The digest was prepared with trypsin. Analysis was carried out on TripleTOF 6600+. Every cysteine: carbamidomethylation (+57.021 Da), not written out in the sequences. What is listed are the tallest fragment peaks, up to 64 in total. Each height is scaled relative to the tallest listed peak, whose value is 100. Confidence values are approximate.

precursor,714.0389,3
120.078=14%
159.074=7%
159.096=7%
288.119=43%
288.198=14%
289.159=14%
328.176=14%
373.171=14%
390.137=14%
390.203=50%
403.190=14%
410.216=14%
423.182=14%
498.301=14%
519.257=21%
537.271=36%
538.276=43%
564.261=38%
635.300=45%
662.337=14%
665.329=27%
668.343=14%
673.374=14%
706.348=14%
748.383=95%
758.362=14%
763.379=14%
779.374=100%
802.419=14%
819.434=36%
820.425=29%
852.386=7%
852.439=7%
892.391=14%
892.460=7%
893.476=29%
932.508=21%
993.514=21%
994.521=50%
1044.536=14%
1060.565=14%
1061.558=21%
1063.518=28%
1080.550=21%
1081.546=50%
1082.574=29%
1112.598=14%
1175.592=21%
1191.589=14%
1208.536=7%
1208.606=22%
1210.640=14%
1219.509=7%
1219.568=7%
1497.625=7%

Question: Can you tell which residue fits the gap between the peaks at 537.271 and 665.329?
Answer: Observed difference: 128.058. Matching residue: glutamine (Q). Residue mass: 128.059.

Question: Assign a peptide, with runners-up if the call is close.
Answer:
- TGEYLALALQSTLNQFTGGR | 0.99

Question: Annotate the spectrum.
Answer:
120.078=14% immonium F
159.074=7% b2
159.096=7% ?
288.119=43% b3
288.198=14% ?
289.159=14% y3
328.176=14% ?
373.171=14% ?
390.137=14% ?
390.203=50% y4
403.190=14% ?
410.216=14% ?
423.182=14% ?
498.301=14% ?
519.257=21% y5-H2O
537.271=36% y5
538.276=43% ?
564.261=38% b5
635.300=45% b6
662.337=14% ?
665.329=27% y6
668.343=14% ?
673.374=14% ?
706.348=14% ?
748.383=95% b7
758.362=14% ?
763.379=14% ?
779.374=100% y7
802.419=14% ?
819.434=36% b8
820.425=29% ?
852.386=7% ?
852.439=7% ?
892.391=14% ?
892.460=7% y8
893.476=29% ?
932.508=21% b9
993.514=21% y9
994.521=50% ?
1044.536=14% ?
1060.565=14% b10
1061.558=21% ?
1063.518=28% y10-NH3
1080.550=21% y10
1081.546=50% ?
1082.574=29% ?
1112.598=14% ?
1175.592=21% ?
1191.589=14% y11-NH3
1208.536=7% ?
1208.606=22% y11
1210.640=14% ?
1219.509=7% ?
1219.568=7% ?
1497.625=7% ?

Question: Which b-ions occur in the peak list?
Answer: b2, b3, b5, b6, b7, b8, b9 and b10.

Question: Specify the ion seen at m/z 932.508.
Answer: m/z 932.508 is b9: the first 9 residues (TGEYLALAL), charge 1+.

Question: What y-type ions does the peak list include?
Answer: y3, y4, y5, y6, y7, y8, y9, y10 and y11.